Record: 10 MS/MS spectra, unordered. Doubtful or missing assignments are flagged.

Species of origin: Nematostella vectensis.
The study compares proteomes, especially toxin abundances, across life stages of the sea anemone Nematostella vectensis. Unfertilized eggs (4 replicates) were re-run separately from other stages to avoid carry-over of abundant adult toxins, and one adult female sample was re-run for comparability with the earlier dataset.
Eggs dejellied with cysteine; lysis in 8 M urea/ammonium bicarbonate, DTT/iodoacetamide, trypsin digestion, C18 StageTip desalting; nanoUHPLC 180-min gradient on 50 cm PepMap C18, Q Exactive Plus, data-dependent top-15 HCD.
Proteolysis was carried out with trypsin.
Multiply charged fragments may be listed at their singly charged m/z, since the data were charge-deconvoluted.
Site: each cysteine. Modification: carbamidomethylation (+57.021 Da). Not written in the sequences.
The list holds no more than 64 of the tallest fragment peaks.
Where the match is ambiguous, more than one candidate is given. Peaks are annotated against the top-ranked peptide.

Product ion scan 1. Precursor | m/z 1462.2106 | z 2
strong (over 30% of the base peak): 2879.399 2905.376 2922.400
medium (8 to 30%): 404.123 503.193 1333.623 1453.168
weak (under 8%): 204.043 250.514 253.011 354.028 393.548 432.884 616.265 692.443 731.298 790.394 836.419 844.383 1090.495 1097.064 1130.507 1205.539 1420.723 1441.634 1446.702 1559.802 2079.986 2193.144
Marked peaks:
b6 731.298
b7 844.383
y19²⁺ 1097.064
y19 2193.144
Peptide call: ECIQAELANAQEIIATLTQEVEMYR (uncertain, 60%)

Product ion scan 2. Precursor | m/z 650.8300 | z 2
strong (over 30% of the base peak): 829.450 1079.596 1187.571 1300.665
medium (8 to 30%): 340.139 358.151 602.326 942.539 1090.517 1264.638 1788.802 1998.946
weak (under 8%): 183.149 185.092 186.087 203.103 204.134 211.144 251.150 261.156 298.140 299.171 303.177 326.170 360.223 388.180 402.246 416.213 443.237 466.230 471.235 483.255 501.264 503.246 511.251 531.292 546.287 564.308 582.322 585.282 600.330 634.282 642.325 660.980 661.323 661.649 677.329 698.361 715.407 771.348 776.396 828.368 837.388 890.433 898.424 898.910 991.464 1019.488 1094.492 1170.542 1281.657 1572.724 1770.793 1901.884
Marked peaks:
a2 183.149
b2 211.144
y2 261.156
int(PAE) 298.140
y3 360.223
int(PAENV) 511.251
y5 546.287
y11-H2O²⁺ 585.282
y6 677.329
y7 776.396
y8 890.433
y9 1019.488
y10 1090.517
y11-NH3 1170.542
y11 1187.571
Peptide call: IPAENVMGEVNK (secure, 99%)
Mods: none
Precursor mass error: -2.9 ppm
Stretches of unproven order: G8-E9, N11-K12

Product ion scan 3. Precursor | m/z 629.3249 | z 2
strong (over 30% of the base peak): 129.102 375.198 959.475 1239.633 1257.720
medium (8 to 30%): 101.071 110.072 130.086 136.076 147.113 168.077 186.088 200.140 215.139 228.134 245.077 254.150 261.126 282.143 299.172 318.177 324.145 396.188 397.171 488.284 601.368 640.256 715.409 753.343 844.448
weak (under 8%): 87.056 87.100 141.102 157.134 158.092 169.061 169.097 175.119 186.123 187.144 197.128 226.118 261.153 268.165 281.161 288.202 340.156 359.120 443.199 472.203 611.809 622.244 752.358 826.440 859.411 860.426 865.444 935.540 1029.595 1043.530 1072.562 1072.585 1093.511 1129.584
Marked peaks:
imm(N) 87.056
a1 101.071
y1-H2O 129.102
y1-NH3 130.086
y1 147.113
a2 158.092
b2-H2O 168.077
b2-NH3 169.061
b2 186.088
int(NL-CO) 200.140
int(NL) 228.134
int(DE) 245.077
y2 261.153
b3-H2O 281.161
b3-NH3 282.143
b3 299.172
y3 318.177
int(DEN) 359.120
y4 375.198
b4-H2O 396.188
b4-NH3 397.171
int(IDEN) 472.203
y5 488.284
y6 601.368
b6-NH3 640.256
y7 715.409
b7-H2O 752.358
b7-NH3 753.343
y8-H2O 826.440
y8 844.448
b8-H2O 865.444
y9 959.475
y10 1072.562
y11 1129.584
Peptide call: QGIDENLIGGNK (secure, 99%)
Mods: none
Precursor mass error: -0.7 ppm
Stretches of unproven order: none

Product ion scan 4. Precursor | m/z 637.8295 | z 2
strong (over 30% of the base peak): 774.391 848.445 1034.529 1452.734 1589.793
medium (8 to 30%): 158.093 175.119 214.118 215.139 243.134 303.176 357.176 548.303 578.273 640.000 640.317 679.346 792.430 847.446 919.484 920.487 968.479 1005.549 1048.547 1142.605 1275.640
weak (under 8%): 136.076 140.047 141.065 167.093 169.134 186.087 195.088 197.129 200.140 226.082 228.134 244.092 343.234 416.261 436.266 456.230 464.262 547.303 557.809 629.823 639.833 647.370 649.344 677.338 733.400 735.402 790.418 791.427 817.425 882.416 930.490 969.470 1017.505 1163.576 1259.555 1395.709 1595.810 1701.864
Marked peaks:
y1-NH3 158.093
y1 175.119
a2 215.139
b2 243.134
y2 303.176
b3 357.176
y3 416.261
y4 547.303
y6 733.400
y7 790.418
y8 847.446
Peptide call: IENAGGSVMIQR (secure, 99%)
Mods: none
Precursor mass error: -0.3 ppm
Stretches of unproven order: I1-E2, S7-V8

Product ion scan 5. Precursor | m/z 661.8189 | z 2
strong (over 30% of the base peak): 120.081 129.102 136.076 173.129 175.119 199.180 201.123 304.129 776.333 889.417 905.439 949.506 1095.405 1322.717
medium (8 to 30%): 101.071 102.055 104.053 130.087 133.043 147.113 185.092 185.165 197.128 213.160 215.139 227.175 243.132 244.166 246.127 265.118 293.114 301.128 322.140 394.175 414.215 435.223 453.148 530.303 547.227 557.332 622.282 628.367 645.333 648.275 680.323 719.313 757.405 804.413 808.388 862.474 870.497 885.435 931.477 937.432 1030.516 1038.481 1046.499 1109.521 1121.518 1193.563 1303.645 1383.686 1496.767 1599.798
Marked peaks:
imm(E) 102.055
y1-H2O 129.102
y1-NH3 130.087
imm(C(cam)) 133.043
imm(Y) 136.076
y1 147.113
a2 265.118
b2 293.114
b3 453.148
y5 557.332
y6 628.367
y7 757.405
y8 870.497
y9 1030.516
Peptide call: YECLEAPLAEK (secure, 99%)
Mods: only the fixed ones
Precursor mass error: +0.6 ppm
Stretches of unproven order: Y1-E2, P7-E10

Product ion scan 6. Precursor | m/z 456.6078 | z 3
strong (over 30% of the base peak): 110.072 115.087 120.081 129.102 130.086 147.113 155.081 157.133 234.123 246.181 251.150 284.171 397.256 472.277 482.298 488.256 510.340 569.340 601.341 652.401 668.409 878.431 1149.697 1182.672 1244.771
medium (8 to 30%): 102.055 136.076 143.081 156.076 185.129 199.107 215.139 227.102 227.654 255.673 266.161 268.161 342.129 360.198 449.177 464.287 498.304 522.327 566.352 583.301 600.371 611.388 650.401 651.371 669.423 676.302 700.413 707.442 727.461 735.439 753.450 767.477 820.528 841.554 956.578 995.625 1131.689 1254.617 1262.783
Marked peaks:
y3 360.198
y4 488.256
b4 498.304
b5 569.340
y5 601.341
b6-H2O 650.401
b6 668.409
y6 700.413
b7 767.477
Peptide call: LRLDAVVIQQGR (probable, 90%)
Mods: none
Precursor mass error: -2.1 ppm
Stretches of unproven order: L1-D4, Q10-R12

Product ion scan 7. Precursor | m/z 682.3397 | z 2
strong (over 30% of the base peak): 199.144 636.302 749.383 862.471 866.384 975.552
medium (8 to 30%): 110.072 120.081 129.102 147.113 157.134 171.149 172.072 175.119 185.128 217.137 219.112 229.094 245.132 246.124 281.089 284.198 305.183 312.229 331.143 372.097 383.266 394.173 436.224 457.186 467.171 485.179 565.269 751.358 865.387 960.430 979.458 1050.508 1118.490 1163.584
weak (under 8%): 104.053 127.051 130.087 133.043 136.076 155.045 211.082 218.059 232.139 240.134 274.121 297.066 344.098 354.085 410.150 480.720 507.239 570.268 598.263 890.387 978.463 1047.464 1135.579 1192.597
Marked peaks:
imm(M) 104.053
y1-H2O 129.102
y1-NH3 130.087
imm(C(cam)) 133.043
y1 147.113
b2-NH3 155.045
int(IA-CO) 157.134
b2 172.072
int(IA) 185.128
b3-H2O 211.082
int(GC) 218.059
b3 229.094
int(CL) 274.121
y3 305.183
int(GCL) 331.143
b4-NH3 372.097
y4 436.224
b5-NH3 485.179
y5 565.269
b6-NH3 598.263
y6 636.302
y7 749.383
y8 862.471
y9 975.552
y10 1135.579
y11 1192.597
Peptide call: GNGCLIIAEMSAK (secure, 99%)
Mods: only the fixed ones
Precursor mass error: +0.9 ppm
Stretches of unproven order: G1-N2, S11-A12

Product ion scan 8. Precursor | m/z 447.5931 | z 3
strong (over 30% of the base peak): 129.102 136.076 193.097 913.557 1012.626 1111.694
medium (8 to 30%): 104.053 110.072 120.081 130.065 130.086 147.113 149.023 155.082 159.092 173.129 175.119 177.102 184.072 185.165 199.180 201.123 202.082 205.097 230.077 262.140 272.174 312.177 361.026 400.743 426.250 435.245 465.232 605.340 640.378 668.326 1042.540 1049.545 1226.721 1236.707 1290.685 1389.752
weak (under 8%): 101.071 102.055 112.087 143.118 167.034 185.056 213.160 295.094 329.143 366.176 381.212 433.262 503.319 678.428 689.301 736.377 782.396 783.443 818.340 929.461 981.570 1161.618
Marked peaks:
imm(E) 102.055
imm(R-NH3) 112.087
y1 175.119
a2 202.082
b2 230.077
b3 329.143
y6²⁺ 400.743
y6-NH3 783.443
y7 913.557
y8 1012.626
y9 1111.694
y10 1226.721
Peptide call: NDVVINELIRR (secure, 99%)
Mods: none
Precursor mass error: +0.2 ppm
Stretches of unproven order: N6-R10

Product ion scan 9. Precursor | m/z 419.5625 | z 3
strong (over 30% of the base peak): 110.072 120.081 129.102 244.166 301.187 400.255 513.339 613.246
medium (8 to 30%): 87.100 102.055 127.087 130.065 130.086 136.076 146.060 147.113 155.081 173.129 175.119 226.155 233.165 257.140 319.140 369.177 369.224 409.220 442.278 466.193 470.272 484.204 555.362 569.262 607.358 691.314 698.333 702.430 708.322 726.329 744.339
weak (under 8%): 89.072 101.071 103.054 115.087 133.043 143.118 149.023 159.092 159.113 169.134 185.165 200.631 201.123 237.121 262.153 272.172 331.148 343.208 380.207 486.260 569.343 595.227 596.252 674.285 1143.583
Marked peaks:
a1 102.055
y1-H2O 129.102
y1-NH3 130.086
y1 147.113
y4²⁺ 200.631
y2-H2O 226.155
y2 244.166
y3 301.187
b3-H2O 369.177
y4 400.255
b4-H2O 484.204
y5 513.339
b5-H2O 613.246
b6-H2O 726.329
b6 744.339
Peptide call: EEKDELIVGPK (secure, 99%)
Mods: none
Precursor mass error: -0.2 ppm
Stretches of unproven order: E1-L6

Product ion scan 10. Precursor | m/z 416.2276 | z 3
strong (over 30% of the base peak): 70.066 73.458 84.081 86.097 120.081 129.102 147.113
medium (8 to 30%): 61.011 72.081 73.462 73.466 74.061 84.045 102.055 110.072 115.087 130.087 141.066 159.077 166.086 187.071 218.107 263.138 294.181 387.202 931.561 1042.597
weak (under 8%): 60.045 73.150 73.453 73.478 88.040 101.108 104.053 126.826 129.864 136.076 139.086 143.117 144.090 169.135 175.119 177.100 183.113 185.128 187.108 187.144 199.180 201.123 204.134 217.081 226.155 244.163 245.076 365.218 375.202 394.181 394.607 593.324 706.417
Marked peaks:
imm(P) 70.066
y1²⁺ 74.061
imm(E-H2O) 84.045
imm(K-NH3) 84.081
imm(L/I) 86.097
imm(D) 88.040
imm(K) 101.108
imm(E) 102.055
imm(F) 120.081
y1-H2O 129.102
y1-NH3 130.087
y1 147.113
a2 159.077
y3²⁺ 183.113
int(LA) 185.128
b2 187.071
int(DE-CO) 217.081
int(PK) 226.155
int(DE) 245.076
y2 294.181
y3 365.218
y5 593.324
y6 706.417
y8 931.561
y9-H2O 1042.597
Peptide call: ADEPKLDLAFK (secure, 99%)
Mods: none
Precursor mass error: +0.4 ppm
Stretches of unproven order: A1-D2, P4-K5, D7-L8